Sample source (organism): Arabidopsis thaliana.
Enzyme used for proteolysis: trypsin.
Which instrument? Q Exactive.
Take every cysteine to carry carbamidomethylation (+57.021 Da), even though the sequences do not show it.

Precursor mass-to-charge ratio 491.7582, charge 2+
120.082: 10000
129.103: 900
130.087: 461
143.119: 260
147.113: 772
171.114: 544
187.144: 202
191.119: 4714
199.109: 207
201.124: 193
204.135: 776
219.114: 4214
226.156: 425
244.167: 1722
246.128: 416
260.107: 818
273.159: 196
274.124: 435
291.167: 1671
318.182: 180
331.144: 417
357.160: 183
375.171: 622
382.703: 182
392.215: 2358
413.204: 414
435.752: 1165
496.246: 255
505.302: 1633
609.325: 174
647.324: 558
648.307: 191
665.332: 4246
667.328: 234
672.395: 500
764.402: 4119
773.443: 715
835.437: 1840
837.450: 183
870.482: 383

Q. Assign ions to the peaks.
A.
120.08,imm(F)
129.10,y1-H2O
130.09,y1-NH3
143.12,int(AV-CO)
147.11,y1
171.11,int(AV)
191.12,a2
204.14,y2
219.11,b2
246.13,int(CL-CO)
260.11,int(VC)
273.16,y3-H2O
274.12,int(CL)
291.17,y3
318.18,b3
331.14,int(AVC)
357.16,int(CLT-H2O)
375.17,int(CLT)
382.70,y7++
392.22,y4
505.30,y5
647.32,y6-H2O
648.31,y6-NH3
665.33,y6
764.40,y7
835.44,y8

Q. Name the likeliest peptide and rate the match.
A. FAVCLTSGK
Probability: 99%

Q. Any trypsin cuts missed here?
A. Zero missed sites.

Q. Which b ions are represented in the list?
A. b2 and b3.

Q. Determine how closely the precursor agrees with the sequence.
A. Compared with the calculated m/z (491.7550), the error amounts to +6.6 ppm.

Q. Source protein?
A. Peptidase A1 domain-containing protein (C24_LOCUS274, A0A5S9SDS5), residues 200 to 208 (shared; other genes: 2).